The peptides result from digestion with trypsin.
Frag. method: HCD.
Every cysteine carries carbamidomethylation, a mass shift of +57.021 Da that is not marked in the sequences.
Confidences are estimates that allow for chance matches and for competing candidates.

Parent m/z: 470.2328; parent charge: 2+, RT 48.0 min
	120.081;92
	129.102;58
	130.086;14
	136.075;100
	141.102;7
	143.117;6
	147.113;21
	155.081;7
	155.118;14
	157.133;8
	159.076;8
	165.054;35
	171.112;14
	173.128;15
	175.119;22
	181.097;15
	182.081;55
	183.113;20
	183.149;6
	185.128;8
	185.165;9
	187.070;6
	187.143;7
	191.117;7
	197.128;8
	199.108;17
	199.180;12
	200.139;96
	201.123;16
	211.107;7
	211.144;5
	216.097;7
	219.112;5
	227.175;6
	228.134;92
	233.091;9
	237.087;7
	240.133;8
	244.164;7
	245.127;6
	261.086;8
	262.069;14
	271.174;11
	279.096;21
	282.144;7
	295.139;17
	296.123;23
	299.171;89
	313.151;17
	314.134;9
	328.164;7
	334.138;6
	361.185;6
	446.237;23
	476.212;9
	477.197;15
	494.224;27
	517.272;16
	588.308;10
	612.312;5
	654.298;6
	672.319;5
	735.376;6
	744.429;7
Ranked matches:
1. NLAFPTNY (toss-up, 50%)
2. NIAFPTNY (toss-up, 50%)
The I/L forms fit the peaks equally well.
Neutral mass: 938.451 Da
Fragment matches under the best match:
| m/z | ion |
|---|---|
| 120.08 | immonium F |
| 136.08 | immonium Y |
| 157.13 | internal LA-CO |
| 171.11 | internal PT-CO |
| 181.10 | internal PT-H2O |
| 182.08 | y1 |
| 185.13 | internal LA |
| 191.12 | internal AF-CO |
| 199.11 | internal PT |
| 200.14 | a2 |
| 211.11 | b2-NH3 |
| 216.10 | internal TN |
| 219.11 | internal AF |
| 228.13 | b2 |
| 245.13 | internal FP |
| 271.17 | a3 |
| 279.10 | y2-NH3 |
| 282.14 | b3-NH3 |
| 295.14 | internal PTN-H2O |
| 296.12 | y2 |
| 299.17 | b3 |
| 313.15 | internal PTN |
| 446.24 | b4 |
| 476.21 | y4-H2O |
| 477.20 | y4-NH3 |
| 494.22 | y4 |